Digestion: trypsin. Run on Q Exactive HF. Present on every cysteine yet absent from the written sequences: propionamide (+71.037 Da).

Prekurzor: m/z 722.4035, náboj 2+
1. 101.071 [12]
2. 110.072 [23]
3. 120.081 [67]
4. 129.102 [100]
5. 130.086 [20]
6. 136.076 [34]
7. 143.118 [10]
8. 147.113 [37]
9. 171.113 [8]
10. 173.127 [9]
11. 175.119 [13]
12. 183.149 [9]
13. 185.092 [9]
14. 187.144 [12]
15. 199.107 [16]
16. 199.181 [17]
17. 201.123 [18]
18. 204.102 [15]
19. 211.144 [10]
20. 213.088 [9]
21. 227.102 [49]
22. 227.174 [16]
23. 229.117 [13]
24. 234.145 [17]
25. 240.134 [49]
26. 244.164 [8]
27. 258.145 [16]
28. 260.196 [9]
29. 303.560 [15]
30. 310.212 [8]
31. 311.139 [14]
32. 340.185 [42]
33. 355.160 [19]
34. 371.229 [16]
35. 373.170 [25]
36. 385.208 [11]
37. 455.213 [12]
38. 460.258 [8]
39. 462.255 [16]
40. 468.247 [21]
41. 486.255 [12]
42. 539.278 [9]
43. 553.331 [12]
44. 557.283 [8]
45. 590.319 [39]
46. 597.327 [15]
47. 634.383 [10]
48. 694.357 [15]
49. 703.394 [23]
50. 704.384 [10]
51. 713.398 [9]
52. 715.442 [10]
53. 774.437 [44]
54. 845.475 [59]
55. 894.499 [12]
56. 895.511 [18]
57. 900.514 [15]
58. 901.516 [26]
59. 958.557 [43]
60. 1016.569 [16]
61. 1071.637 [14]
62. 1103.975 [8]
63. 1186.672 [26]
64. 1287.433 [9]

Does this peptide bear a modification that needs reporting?
No.

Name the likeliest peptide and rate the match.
{"EKDILAAIGADLSK": "very high"}

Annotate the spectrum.
y1-H2O: 129.102
y1-NH3: 130.086
y1: 147.113
y2: 234.145
b2-H2O: 240.134
b2: 258.145
b3-H2O: 355.160
b3: 373.170
y4: 462.255
b4-H2O: 468.247
b4: 486.255
y6: 590.319
b12-NH3 2+: 597.327
y7: 703.394
parent-H2O 2+: 713.398
y8: 774.437
y9: 845.475
b9-NH3: 894.499
y10: 958.557
y11: 1071.637
y12: 1186.672

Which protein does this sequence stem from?
Aldehyde dehydrogenase (ALDH3A2, A0A3Q1LV44), residues 38 to 51.

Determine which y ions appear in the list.
y1, y2, y4, y6, y7, y8, y9, y10, y11 and y12.

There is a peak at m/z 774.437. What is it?
m/z 774.437 is labelled y8, which refers to the last 8 residues (AIGADLSK), charge 1+.

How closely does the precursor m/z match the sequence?
Expected m/z 722.4063; deviation -3.9 ppm.